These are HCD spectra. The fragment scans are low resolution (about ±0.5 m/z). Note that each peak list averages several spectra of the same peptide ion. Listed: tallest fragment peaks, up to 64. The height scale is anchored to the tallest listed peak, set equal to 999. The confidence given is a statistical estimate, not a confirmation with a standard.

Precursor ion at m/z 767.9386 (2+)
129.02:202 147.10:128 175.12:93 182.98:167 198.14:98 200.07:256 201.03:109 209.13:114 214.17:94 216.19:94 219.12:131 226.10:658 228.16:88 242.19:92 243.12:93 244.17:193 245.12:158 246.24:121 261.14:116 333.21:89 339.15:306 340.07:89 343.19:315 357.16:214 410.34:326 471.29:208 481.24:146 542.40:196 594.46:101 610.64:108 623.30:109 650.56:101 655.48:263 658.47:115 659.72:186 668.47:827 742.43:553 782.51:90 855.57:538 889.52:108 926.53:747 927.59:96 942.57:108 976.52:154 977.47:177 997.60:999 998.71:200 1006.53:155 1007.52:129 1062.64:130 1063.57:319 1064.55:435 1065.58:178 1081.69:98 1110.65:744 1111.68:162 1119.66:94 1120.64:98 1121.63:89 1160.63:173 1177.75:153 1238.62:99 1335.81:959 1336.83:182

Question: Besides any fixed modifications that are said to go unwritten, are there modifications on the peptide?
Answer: No, nothing to report.

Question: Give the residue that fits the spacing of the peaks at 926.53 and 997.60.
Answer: Here the gap is 71.07, a match for alanine (A) with its residue mass of 71.04.

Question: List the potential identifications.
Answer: {"AQPQLAALSLAQPAR": "confident, 99%"}

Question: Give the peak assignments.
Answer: 997.60 is y10, 1335.81 is y13, 668.47 is y13^2, 926.53 is y9, 1110.65 is y11, 742.43 is y7, 855.57 is y8, 1064.55 is b11, 343.19 is y3, 655.48 is y6, 200.07 is b2, 471.29 is y4, 998.71 is y10 13C, 542.40 is y5, 1336.83 is y13 13C, 1065.58 is b11 13C, 1111.68 is y11 13C, 976.52 is b10-17, 1238.62 is y12, 927.59 is y9 13C, 175.12 is y1, 228.16 is y2-18

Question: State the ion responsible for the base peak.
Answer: m/z 997.60 is due to y10, that is, the last 10 residues (AALSLAQPAR), charge 1+.

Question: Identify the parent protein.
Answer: Nuclease SbcCD subunit C (sbcC, P13458), residues 276 to 290.